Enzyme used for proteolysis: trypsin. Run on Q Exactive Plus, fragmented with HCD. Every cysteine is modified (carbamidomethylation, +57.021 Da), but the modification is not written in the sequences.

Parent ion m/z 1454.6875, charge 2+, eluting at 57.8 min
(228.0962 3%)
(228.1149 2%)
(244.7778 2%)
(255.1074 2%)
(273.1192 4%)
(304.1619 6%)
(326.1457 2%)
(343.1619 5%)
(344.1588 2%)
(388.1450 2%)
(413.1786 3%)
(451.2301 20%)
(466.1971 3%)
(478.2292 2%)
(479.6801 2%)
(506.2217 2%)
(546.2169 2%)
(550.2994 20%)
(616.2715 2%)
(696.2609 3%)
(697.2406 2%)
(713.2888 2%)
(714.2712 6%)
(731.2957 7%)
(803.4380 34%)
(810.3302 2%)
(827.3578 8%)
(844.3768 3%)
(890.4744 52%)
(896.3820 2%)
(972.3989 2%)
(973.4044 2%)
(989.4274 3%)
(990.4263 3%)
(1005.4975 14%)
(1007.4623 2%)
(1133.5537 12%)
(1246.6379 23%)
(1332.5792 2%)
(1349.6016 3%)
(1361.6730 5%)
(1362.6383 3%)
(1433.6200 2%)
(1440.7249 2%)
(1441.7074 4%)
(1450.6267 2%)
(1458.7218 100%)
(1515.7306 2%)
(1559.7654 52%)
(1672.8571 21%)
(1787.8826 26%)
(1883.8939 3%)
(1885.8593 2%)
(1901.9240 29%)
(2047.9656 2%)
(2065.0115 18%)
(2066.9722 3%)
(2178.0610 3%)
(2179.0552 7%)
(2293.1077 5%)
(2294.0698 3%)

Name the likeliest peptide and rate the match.
* ANSASANDLYNN(deam)LTPDLQDSPGVVFER [probable, 95%]

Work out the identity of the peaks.
255.11 (b3-18); 273.12 (b3); 304.16 (y2); 326.15 (b4-18); 343.16 (int NDL); 344.16 (b4); 388.15 (int SAND); 413.18 (b5-18); 451.23 (y3); 506.22 (int NDLY); 550.30 (y4); 616.27 (b7); 713.29 (b8-18); 714.27 (b8-17); 731.30 (b8); 803.44 (y7); 827.36 (b9-17); 844.38 (b9); 890.47 (y8); 989.43 (b10-18); 990.43 (b10-17); 1005.50 (y9); 1007.46 (b10); 1133.55 (y10); 1246.64 (y11); 1332.58 (b13-17); 1349.60 (b13); 1361.67 (y12); 1433.62 (b14-17); 1440.72 (y13-18); 1441.71 (y13-17); 1450.63 (b14); 1458.72 (y13); 1559.77 (y14); 1672.86 (y15); 1787.88 (y16); 1883.89 (y17-18); 1885.86 (b18-18); 1901.92 (y17); 2047.97 (y18-17); 2065.01 (y18); 2178.06 (y19); 2179.06 (y19 13C); 2293.11 (y20)

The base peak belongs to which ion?
Assignment for m/z 1458.7218: y13, i.e. the last 13 residues (PDLQDSPGVVFER), charge 1+.